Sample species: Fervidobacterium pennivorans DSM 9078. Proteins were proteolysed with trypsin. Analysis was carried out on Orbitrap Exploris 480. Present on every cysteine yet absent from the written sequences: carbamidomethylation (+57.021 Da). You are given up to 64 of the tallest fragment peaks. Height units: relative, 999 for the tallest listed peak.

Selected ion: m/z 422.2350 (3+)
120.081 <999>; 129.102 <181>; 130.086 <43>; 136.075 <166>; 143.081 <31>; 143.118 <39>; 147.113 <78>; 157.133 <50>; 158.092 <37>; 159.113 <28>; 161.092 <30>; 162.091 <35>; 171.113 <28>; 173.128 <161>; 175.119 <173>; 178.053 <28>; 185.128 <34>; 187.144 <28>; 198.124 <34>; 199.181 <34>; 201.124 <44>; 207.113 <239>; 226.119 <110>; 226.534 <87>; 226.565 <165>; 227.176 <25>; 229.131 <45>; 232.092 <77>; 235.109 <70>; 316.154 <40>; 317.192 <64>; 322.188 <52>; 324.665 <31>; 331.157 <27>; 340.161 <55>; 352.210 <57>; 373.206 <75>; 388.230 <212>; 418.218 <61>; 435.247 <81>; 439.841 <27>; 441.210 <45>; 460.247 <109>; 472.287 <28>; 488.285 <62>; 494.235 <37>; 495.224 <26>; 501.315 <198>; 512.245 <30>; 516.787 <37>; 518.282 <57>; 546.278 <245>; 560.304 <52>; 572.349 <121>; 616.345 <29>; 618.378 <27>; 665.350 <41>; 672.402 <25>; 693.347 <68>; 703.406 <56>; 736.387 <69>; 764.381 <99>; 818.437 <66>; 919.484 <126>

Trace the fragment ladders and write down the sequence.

Precursor: m/z 422.2350; charge: 3+; neutral mass: 1263.683 Da.

y series from the C-terminal end, starting value H2O + H+ (19.018):
y1 175.119: +156.101 = R
y3 317.192: +142.073 = possibly A + A
y4 388.230: +71.038 = A
y5 501.315: +113.085 = L/I
y6 572.349: +71.034 = A
Between the last y ion and the whole peptide (MH+): 692.34 = a gap that this step does not resolve

b series from the N-terminal end, starting value H+ (1.007):
b? 418.218: +417.211 = a gap that this step does not resolve
b? 546.278: +128.060 = Q
b? 693.347: +147.069 = F
b? 764.381: +71.034 = A

From these steps alone: <gap 417.211>QFALA<gap 142.073>R. Leu and Ile weigh the same, so both are written L.

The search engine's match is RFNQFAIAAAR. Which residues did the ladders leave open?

RFN weighs 417.212, for the gap of 417.211.
AA weighs 142.074, for the gap of 142.073.
Total: 1263.684 Da calculated, 1263.683 Da from the precursor.

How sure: near certain, 99%
Fragment matches: 120.081 immonium F, 546.278 b4, 388.230 y4, 501.315 y5, 175.119 y1, 572.349 y6, 764.381 b6, 736.387 a6, 693.347 b5, 317.192 y3, 418.218 b3, 518.282 a4, 157.133 internal-AI-CO, 229.131 y2-NH3, 665.350 a5, 158.092 y1-NH3, 185.128 internal-AI, 143.081 internal-AA